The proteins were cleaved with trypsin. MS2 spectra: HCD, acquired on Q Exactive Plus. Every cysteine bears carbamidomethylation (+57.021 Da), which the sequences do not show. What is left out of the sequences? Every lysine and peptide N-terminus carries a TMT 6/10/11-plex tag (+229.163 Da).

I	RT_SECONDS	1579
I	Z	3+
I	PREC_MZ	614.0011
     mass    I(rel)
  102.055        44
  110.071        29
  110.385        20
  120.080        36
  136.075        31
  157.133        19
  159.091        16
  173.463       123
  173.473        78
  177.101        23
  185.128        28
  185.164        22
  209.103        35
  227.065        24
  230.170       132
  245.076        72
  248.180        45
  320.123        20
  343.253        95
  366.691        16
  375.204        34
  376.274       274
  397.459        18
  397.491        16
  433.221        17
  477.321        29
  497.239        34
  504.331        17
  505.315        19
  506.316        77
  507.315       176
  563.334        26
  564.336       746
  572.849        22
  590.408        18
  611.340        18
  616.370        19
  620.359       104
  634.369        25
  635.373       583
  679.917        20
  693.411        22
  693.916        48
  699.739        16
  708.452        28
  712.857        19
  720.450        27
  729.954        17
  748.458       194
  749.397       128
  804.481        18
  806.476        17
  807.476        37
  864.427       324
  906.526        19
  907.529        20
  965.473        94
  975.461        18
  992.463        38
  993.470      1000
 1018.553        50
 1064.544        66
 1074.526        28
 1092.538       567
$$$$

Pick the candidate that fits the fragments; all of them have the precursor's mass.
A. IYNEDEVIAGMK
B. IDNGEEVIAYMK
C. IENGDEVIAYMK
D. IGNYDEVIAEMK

Choice A (IYNEDEVIAGMK).

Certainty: almost certain, 99%
Labelled peaks: 102.055 immonium E | 136.075 immonium Y | 157.133 int IA-CO | 185.128 int IA | 227.065 int ED-H2O | 230.170 tag ion | 245.076 int ED | 343.253 b(1) | 376.274 y(1) | 506.316 b(2) | 507.315 y(2) | 564.336 y(3) | 620.359 b(3) | 635.373 y(4) | 748.458 y(5) | 749.397 b(4) | 864.427 b(5) | 965.473 a(6) | 975.461 b(6)-H2O | 993.470 b(6) | 1064.544 a(7) | 1074.526 b(7)-H2O | 1092.538 b(7)